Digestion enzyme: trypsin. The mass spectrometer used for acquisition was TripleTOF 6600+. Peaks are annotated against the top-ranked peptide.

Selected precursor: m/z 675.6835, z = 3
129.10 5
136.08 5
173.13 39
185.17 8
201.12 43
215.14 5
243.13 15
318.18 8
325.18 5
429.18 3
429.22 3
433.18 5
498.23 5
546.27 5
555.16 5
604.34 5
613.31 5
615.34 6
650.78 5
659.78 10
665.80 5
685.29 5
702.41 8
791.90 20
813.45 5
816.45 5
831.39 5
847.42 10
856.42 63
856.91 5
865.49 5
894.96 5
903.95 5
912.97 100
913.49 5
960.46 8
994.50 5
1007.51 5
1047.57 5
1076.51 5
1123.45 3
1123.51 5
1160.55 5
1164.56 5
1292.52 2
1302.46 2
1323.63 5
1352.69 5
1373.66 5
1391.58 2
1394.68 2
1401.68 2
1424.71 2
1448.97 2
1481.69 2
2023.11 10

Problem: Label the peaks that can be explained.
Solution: 318.18 (y3 +GNK), 702.41 (y7), 865.49 (y8 +Y), 994.50 (y9 +E), 1352.69 (y12 +TEK), 791.90 (y14(2+) +TE), 856.42 (y15(2+) +E), 912.97 (y16(2+) +L), 201.12 (b2 +SL), 1160.55 (b10), 1323.63 (b11 +Y), 1424.71 (b12 +T), 1481.69 (b13 +G), 847.42 (y15-H2O(2+)), 903.95 (y16-H2O(2+)), 173.13 (a2), 243.13 (internal-LE)

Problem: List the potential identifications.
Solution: {"SLLETETEKEYTGIIGNK": 0.99}

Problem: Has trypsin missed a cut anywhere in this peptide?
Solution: 1; cleavage was missed after K9.

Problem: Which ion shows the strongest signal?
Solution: m/z 912.97 represents y16(2+), namely the last 16 residues (LETETEKEYTGIIGNK), charge 2+.